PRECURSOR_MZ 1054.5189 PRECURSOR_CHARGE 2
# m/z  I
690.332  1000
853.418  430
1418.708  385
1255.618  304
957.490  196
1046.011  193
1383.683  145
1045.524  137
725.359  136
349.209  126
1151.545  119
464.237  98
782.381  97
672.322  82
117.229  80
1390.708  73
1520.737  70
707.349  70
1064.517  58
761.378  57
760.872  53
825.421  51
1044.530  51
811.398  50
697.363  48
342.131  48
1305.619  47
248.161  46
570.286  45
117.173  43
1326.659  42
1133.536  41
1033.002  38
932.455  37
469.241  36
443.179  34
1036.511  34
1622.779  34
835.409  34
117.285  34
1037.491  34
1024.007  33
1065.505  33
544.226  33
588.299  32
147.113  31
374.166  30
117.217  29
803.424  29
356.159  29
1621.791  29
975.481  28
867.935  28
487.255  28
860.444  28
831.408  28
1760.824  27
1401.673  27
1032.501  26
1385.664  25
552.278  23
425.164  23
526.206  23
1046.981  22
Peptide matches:
  TGSGALTHGAPNSPGIPEDTTK, probability 99%
Modifications: none
Formula: C88H142N26O34
Calculated monoisotopic mass: 2107.0182 Da
Precursor mass error: +2.4 ppm
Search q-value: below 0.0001
From protein: Glutamate-1-semialdehyde 2,1-aminomutase (hemL, Q6M0P5)
Location: 156-177
Taxon: Methanococcus maripaludis
Observed mass: 2107.023 Da
Identified fragments: y1 147.113, y2 248.161, internal PED 342.131, y3 349.209, b5-H2O 356.159, b5 374.166, internal PEDT 443.179, y4 464.237, b6-H2O 469.241, b6 487.255, internal PEDTT 544.226, b7-H2O 570.286, b7 588.299, y6-H2O 672.322, y6 690.332, a8 697.363, b8-H2O 707.349, b8 725.359, y15++ 760.872, y15++ M+1 761.378, b9 782.381, y7 803.424, y16++ 811.398, a10 825.421, b10-H2O 835.409, b10 853.418, y8 860.444, y17++ 867.935, b11-H2O 932.455, y9 957.490, y20++ 975.481, y10 1044.530, precursor-H2O++ 1045.524, precursor-NH3++ 1046.011, b12 1064.517, b13-H2O 1133.536, b13 1151.545, y12 1255.618, b15 1305.619, y13 1326.659, y14 1383.683, a16 1390.708, b16-NH3 1401.673, b16 1418.708, y15 1520.737, y16 1621.791

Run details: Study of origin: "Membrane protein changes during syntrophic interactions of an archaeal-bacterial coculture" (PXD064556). The study covers Nitratidesulfovibrio vulgaris str. Hildenborough and Methanococcus maripaludis S2. Recorded for this sample: treatment: monoculture; material: whole cells; medium: CCMA medium, anaerobic, 37 °C; time: stationary phase. Enzyme used for proteolysis: trypsin. MS2 spectra: HCD, acquired on Orbitrap Exploris 480.